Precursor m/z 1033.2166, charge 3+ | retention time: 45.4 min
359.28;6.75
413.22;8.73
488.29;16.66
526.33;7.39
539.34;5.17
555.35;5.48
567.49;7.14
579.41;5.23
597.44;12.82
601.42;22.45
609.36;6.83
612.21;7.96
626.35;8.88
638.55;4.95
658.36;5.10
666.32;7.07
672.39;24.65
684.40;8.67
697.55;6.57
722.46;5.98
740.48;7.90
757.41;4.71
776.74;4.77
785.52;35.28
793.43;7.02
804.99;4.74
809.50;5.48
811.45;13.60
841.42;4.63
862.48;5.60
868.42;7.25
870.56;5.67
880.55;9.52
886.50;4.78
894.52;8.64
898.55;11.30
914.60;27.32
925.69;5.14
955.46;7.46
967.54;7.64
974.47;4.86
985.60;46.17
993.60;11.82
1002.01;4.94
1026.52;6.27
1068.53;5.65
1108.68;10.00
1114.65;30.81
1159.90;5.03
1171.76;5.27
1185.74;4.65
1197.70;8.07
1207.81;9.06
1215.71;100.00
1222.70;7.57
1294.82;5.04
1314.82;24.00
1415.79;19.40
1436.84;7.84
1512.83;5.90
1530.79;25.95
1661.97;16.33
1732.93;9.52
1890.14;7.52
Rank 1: LTPSVELASPLVSAAMDTVTEAELAIELAR
Assignment confidence: 99%
Next best: none
Modifications: none
Elemental formula: C135H229N33O47S
Calculated monoisotopic mass: 3096.6264 Da
Bonds covered: 20 of 29
Order taken from the database: L1-L7, P10-L11, L28-R30
Matched peaks: 359.28 y3; 488.29 y4; 601.42 y5; 672.39 y6; 785.52 y7; 914.60 y8; 985.60 y9; 1114.65 y10; 1215.71 y11; 1314.82 y12; 1415.79 y13; 1530.79 y14; 1661.97 y15; 1732.93 y16; 740.48 b7; 811.45 b8; 898.55 b9; 1108.68 b11; 1207.81 b12; 1294.82 b13; 1436.84 b15; 1197.70 y11-H2O; 1512.83 y14-H2O; 609.36 b6-H2O; 722.46 b7-H2O; 793.43 b8-H2O; 880.55 b9-H2O; 870.56 a9

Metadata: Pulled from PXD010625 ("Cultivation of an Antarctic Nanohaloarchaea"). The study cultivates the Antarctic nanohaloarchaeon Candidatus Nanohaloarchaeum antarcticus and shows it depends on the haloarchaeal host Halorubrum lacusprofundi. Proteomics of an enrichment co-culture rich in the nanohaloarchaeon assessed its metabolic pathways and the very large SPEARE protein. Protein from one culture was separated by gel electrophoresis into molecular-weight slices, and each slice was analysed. Experimental condition: run type: fraction series; organism: Candidatus Nanohaloarchaeum antarcticus with Halorubrum lacusprofundi (enrichment co-culture); material: cells (whole cell protein extract); extract: SDS-PAGE gel slice, in-gel trypsin digest; fraction: gel slice below 52 kDa. Peptides were generated by digestion with trypsin. The instrument was Orbitrap Fusion Lumos. Fragments were measured at unit resolution, so match them within 0.5 m/z.